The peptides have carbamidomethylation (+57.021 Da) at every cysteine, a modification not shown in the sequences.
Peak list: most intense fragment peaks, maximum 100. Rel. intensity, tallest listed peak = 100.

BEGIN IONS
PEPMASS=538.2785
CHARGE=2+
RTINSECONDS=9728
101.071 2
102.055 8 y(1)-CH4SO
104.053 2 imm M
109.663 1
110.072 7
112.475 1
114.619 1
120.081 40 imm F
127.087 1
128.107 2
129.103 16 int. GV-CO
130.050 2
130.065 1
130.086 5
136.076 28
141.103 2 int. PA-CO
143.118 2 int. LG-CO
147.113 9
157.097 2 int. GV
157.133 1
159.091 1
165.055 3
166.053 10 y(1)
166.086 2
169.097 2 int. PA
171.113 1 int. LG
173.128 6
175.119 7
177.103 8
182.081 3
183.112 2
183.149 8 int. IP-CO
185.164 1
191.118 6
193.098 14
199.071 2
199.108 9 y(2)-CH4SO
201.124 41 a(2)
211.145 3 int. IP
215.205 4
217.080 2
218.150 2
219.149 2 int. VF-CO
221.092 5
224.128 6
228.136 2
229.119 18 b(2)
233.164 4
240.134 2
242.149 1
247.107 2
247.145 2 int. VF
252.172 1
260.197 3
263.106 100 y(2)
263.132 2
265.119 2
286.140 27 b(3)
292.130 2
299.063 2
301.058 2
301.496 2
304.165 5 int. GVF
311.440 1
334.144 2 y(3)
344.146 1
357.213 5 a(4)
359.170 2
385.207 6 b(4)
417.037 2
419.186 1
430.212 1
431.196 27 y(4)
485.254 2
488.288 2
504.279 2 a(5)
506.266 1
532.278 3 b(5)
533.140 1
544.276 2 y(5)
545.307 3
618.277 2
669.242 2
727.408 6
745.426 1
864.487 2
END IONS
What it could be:
1) DLGVFIPAPM[+15.9949] (confidence 0.99)
Theoretical neutral mass: 1074.5420 Da
Error: +0.4 ppm
Explained intensity: 64%
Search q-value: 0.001
Order taken from the database: D1-L2

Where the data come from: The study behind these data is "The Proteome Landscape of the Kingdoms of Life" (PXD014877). Recorded for this sample: organism: Gallus gallus; fraction: high-pH fraction 7. Digestion enzyme: trypsin. Instrument and fragmentation method: Q Exactive, HCD.